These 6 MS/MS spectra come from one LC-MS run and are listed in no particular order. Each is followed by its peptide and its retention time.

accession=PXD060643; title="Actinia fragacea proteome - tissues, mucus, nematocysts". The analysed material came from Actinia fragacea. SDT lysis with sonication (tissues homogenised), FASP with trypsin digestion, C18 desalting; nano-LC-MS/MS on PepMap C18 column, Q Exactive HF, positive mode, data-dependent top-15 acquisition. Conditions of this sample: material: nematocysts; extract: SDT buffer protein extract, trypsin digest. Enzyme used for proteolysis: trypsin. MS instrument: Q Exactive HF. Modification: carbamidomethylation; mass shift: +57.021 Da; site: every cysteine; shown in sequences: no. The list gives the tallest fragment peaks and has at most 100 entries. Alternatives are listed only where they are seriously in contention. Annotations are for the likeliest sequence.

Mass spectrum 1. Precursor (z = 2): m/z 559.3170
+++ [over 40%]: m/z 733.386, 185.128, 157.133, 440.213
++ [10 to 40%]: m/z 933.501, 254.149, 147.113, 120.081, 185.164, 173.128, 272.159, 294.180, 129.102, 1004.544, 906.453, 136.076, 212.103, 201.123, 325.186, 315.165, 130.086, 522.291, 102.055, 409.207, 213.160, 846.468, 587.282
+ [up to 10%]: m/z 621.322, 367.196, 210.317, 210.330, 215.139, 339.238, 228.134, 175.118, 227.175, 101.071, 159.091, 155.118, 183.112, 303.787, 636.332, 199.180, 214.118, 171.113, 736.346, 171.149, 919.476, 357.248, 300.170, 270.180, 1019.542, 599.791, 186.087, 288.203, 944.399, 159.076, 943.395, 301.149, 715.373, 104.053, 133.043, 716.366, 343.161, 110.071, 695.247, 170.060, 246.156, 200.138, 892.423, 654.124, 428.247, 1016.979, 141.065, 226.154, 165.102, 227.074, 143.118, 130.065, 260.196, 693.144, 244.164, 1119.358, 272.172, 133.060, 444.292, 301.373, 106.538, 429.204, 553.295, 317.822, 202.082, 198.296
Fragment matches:
733.386,y6
185.128,b2
157.133,a2
440.213,internal PNID
933.501,y8
254.149,b3-H2O
147.113,y1
120.081,F immonium
173.128,internal SL-CO
272.159,b3
294.180,y2
129.102,y1-H2O
1004.544,y9
212.103,internal PN
201.123,internal SL
325.186,internal LPN
130.086,y1-NH3
522.291,y4
409.207,y3
846.468,y7
587.282,internal PNIDF
367.196,y6²⁺
228.134,internal NI
183.112,internal SL-H2O
636.332,y5
159.076,internal AS
715.373,y6-H2O
716.366,y6-NH3
343.161,internal NID
200.138,internal NI-CO
141.065,internal AS-H2O
244.164,a3
Hits:
1. IASLPNIDFK, near certain, 99%
Retention time: 58.2 min

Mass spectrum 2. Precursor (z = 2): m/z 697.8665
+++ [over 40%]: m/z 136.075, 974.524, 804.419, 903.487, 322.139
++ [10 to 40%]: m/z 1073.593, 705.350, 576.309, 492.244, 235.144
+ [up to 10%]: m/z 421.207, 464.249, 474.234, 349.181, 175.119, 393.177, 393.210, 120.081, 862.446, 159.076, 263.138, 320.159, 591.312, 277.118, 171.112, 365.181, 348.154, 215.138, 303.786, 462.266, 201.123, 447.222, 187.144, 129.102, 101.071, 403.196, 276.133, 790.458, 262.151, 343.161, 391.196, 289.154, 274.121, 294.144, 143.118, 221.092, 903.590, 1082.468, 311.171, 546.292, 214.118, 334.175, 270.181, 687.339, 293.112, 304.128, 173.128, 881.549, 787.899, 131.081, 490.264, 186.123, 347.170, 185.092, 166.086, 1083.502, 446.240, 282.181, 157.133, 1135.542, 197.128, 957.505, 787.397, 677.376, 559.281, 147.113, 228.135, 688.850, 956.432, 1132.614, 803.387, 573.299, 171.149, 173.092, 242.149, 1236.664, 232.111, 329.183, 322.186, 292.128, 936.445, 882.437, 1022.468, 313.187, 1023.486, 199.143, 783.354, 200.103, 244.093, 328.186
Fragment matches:
136.075,Y immonium
974.524,y9
804.419,y7
903.487,y8
322.139,b3
1073.593,y10
705.350,y6
576.309,y5
492.244,b5
235.144,internal YV-CO
421.207,b4
464.249,a5
474.234,b5-H2O
349.181,y3
175.119,y1
393.210,a4
159.076,b2
263.138,internal YV
320.159,internal GYV
591.312,b6
171.112,internal VA
462.266,y4
201.123,internal LS
403.196,b4-H2O
262.151,y2
343.161,internal VEN
391.196,internal GYVA
294.144,a3
143.118,internal VA-CO
221.092,internal GY
334.175,internal YVA
270.181,internal VAV
687.339,y6-H2O
304.128,b3-H2O
173.128,internal LS-CO
131.081,a2
957.505,y9-NH3
787.397,y7-NH3
559.281,y5-NH3
228.135,internal NL
573.299,b6-H2O
171.149,internal VV-CO
1236.664,y11
199.143,internal VV
244.093,internal EN
328.186,internal VVE
Hits:
1. TGYVAVVENLSSR, near certain, 99%
Retention time: 52.1 min

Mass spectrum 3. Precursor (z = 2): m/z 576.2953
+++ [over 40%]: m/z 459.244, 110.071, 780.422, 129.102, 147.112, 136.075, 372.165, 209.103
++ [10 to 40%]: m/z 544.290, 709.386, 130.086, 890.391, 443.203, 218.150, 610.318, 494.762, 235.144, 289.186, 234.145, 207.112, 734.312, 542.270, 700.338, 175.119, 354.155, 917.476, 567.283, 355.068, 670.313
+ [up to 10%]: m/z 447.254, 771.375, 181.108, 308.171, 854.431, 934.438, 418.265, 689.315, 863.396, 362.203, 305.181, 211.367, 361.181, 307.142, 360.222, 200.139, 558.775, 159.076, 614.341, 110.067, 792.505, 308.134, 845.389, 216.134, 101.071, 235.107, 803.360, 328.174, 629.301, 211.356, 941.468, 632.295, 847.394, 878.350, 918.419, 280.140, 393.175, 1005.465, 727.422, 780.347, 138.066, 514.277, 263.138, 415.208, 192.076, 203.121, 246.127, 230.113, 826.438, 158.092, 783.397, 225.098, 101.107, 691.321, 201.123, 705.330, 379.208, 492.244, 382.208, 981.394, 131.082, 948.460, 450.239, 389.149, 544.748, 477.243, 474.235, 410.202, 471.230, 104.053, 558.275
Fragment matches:
459.244,y9²⁺
110.071,H immonium
780.422,y8
129.102,y1-H2O
147.112,y1
136.075,Y immonium
372.165,b3
209.103,internal AH
709.386,y7
130.086,y1-NH3
443.203,b4
218.150,y2
610.318,y6
494.762,y10²⁺
235.144,internal VY-CO
289.186,y3
207.112,a2
542.270,b5
354.155,b3-H2O
917.476,y9
567.283,prec-H2O²⁺
447.254,y5
181.108,internal AH-CO
308.171,internal HAV
934.438,b9
863.396,b8
360.222,y4
200.139,y2-H2O
159.076,internal SA
845.389,b8-H2O
235.107,b2
280.140,internal AHA
393.175,internal YSAA
514.277,a5
263.138,internal VY
415.208,a4
230.113,internal SAA
101.107,K immonium
201.123,y2-NH3
705.330,b6
379.208,internal AHAV
131.082,internal SA-CO
450.239,y9-H2O²⁺
471.230,internal HAVY
Hits:
1. YAHAVYSAAAK, near certain, 99%
Retention time: 14.4 min

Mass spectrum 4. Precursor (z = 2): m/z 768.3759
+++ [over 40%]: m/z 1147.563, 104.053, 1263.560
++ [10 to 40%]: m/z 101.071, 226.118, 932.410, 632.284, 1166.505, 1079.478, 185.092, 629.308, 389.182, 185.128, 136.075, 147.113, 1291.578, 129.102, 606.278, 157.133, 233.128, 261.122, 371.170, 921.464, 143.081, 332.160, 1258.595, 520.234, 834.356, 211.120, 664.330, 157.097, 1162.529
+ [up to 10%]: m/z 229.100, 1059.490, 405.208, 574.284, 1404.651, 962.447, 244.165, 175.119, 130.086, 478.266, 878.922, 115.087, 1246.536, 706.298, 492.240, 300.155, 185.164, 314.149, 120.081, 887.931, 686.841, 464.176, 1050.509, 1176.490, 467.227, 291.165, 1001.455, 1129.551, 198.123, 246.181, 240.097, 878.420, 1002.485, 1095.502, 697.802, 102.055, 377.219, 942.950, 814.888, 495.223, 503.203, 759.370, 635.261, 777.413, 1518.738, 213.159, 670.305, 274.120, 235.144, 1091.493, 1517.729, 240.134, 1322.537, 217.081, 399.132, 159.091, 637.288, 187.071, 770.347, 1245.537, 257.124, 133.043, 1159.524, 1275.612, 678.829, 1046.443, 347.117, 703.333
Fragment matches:
1147.563,y11
104.053,M immonium
101.071,Q immonium
629.308,y12-H2O²⁺
389.182,b3
136.075,Y immonium
147.113,y1
129.102,y1-H2O
233.128,a2
261.122,b2
371.170,b3-H2O
921.464,y9
332.160,internal TMV
1258.595,y12-NH3
664.330,y6
574.284,y11²⁺
130.086,y1-NH3
478.266,y4
300.155,internal LGE
314.149,internal TMV-H2O
686.841,y13²⁺
1050.509,y10
1129.551,y11-H2O
246.181,y2
102.055,E immonium
377.219,y3
759.370,prec-H2O²⁺
777.413,y7
1159.524,b11
1275.612,y12
Hits:
1. YPQPEGSLGETMVK, near certain, 99%
Retention time: 44.2 min

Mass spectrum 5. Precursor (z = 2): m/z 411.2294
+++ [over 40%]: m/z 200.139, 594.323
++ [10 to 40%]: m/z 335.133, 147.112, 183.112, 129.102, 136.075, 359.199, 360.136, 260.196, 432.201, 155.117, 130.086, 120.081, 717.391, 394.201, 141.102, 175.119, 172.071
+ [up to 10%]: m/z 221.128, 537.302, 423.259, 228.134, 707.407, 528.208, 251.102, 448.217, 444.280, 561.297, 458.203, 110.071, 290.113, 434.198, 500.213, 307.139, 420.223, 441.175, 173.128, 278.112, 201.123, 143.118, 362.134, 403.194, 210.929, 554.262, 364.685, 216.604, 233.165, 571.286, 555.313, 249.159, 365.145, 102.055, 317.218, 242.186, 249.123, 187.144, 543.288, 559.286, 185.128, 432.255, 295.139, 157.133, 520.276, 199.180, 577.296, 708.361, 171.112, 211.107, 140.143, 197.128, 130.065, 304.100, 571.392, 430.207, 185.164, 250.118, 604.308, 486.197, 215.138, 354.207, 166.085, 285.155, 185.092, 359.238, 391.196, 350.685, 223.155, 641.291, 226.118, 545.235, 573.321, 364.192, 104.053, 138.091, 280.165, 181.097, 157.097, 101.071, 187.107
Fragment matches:
200.139,a2
594.323,y5
335.133,internal GNY
147.112,y1
129.102,y1-H2O
136.075,Y immonium
260.196,y2
130.086,y1-NH3
172.071,internal GN
537.302,y4
423.259,y3
228.134,b2
707.407,y6
448.217,internal IGNY
278.112,internal NY
143.118,internal IG-CO
242.186,y2-H2O
520.276,y4-NH3
577.296,y5-NH3
171.112,internal IG
211.107,b2-NH3
250.118,internal NY-CO
354.207,y6²⁺
285.155,b3
391.196,internal NYL
545.235,b5-NH3
Hits:
1. NIGNYLK, near certain, 99%
Retention time: 29.9 min

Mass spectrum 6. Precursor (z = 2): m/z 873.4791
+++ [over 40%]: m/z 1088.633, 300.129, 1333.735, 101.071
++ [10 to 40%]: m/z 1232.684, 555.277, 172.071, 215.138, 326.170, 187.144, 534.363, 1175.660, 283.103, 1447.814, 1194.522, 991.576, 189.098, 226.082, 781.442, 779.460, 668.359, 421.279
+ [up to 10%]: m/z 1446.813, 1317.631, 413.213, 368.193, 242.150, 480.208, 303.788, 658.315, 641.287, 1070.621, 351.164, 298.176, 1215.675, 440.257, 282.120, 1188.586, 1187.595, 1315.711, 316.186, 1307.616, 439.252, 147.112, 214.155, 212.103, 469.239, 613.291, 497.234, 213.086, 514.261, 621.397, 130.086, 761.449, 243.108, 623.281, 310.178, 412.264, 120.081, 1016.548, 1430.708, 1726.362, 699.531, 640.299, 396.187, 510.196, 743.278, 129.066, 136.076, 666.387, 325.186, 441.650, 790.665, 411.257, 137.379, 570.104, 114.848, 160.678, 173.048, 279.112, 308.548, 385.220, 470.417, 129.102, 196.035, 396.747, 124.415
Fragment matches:
1088.633,y10
300.129,b3
1333.735,y13
101.071,Q immonium
1232.684,y12
555.277,y5
172.071,b2
215.138,internal IT
187.144,internal IT-CO
534.363,internal PPLLI
1175.660,y11
283.103,b3-NH3
1447.814,y14 iso1
991.576,y9
781.442,y7
668.359,y6
421.279,internal PPLL
1446.813,y14
413.213,b4
242.150,internal QI
658.315,b7
641.287,b7-NH3
1070.621,y10-H2O
282.120,b3-H2O
1315.711,y13-H2O
439.252,y8-NH3²⁺
147.112,y1
214.155,internal QI-CO
497.234,b5-NH3
514.261,b5
621.397,internal PPLLIS
130.086,y1-NH3
243.108,internal NQ
310.178,y2
640.299,b7-H2O
396.187,b4-NH3
136.076,Y immonium
385.220,a4
129.102,y1-H2O
Hits:
1. GNQITGSPPLLISGTYK, near certain, 99%
Retention time: 57.5 min